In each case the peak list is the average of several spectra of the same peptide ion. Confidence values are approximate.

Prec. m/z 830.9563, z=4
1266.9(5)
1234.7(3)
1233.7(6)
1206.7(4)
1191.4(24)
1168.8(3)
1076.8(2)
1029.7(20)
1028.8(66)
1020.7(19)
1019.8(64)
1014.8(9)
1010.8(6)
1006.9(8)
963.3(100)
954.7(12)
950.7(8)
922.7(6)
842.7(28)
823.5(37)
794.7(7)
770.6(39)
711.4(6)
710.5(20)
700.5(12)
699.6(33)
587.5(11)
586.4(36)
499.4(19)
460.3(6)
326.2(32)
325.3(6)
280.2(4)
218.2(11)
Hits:
* C[+57.0215]AVELHIPTAIHNLGGSATLPDLVAALSLPAAK - 90%
PTMs: carbamidomethylation on C1 | Calculated mass: 3319.7962 Da | Share of listed intensity explained: 80% | Bonds covered: 12 of 32
Assignments:
1266.9(5) [?]
1234.7(3) [?]
1233.7(6) [?]
1206.7(4) [?]
1191.4(24) [b23^2]
1168.8(3) [y12]
1076.8(2) [?]
1029.7(20) [?]
1028.8(66) [b20^2]
1020.7(19) [?]
1019.8(64) [b20-18^2]
1014.8(9) [?]
1010.8(6) [?]
1006.9(8) [?]
963.3(100) [b19-18^2]
954.7(12) [y29^3]
950.7(8) [?]
922.7(6) [y10-18]
842.7(28) [b16^2]
823.5(37) [b7]
794.7(7) [b23^3]
770.6(39) [y8]
711.4(6) [b6 13C]
710.5(20) [b6]
700.5(12) [y7 13C]
699.6(33) [y7]
587.5(11) [y6 13C]
586.4(36) [y6]
499.4(19) [y5]
460.3(6) [b4]
326.2(32) [?]
325.3(6) [?]
280.2(4) [?]
218.2(11) [y2]

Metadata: Sample species: Zea mays. Fragmentation technique: HCD. The fragment scans are low resolution (about ±0.5 m/z).